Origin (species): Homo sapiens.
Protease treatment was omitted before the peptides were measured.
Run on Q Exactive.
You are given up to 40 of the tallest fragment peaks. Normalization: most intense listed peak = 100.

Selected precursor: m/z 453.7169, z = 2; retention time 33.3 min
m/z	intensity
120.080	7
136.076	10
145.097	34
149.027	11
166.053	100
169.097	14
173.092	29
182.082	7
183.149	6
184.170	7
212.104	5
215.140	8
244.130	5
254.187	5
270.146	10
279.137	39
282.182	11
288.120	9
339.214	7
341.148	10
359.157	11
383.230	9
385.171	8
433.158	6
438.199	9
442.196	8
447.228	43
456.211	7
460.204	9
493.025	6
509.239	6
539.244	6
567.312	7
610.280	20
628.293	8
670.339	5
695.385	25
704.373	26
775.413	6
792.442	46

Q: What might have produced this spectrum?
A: TAADTPAIM(ox) (0.99)

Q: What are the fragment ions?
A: [(145.097, "a2"), (166.053, "y1"), (169.097, "internal PA"), (173.092, "b2"), (215.140, "y2-64"), (244.130, "b3"), (270.146, "internal TPA"), (279.137, "y2"), (282.182, "internal PAI"), (288.120, "internal ADT"), (341.148, "b4-18"), (359.157, "b4"), (383.230, "y4-64"), (385.171, "internal ADTP"), (442.196, "b5-18"), (447.228, "y4"), (460.204, "b5"), (539.244, "b6-18"), (610.280, "b7-18"), (628.293, "b7"), (670.339, "y7-64")]